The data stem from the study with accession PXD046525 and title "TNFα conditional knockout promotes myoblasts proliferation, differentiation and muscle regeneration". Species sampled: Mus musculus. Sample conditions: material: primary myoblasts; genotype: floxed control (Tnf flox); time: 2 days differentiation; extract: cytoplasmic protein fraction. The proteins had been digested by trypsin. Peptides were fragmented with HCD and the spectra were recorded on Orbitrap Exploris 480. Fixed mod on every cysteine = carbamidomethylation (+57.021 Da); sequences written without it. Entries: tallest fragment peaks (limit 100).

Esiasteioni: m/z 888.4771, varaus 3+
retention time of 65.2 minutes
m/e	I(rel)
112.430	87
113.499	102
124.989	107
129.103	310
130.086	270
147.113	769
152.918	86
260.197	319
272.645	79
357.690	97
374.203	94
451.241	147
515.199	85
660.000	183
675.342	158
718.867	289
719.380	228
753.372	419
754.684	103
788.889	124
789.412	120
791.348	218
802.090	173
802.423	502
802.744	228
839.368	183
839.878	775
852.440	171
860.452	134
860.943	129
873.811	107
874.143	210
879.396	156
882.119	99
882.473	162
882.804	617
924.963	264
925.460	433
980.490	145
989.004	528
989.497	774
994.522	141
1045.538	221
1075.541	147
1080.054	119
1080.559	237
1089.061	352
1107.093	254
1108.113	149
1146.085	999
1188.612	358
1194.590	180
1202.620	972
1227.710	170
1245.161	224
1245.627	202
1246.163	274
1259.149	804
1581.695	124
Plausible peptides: {"FFRPENTTVSTRPSVEQLSNLIK": "90%"}
PTMs: none
Chemical formula: C118H191N33O37
Mass error: +0.6 ppm
Bond coverage: 10 of 22
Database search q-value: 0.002
Neutral mass: 2662.409 Da
Interpreted peaks: y1-H2O 129.103 | y1-NH3 130.086 | y1 147.113 | y2 260.197 | b3 451.241 | b12++ 718.867 | b15++ 860.452 | precursor-H2O+++ 882.473 | precursor-NH3+++ 882.804 | b16++ 924.963 | b16++ M+1 925.460 | b17-NH3++ 980.490 | b17++ 989.004 | b18++ 1045.538 | b9-NH3 1075.541 | b19-H2O++ 1080.054 | b19-NH3++ 1080.559 | b19++ 1089.061 | y20++ 1107.093 | b20++ 1146.085 | b21++ 1202.620 | y11 1227.710 | b22++ 1259.149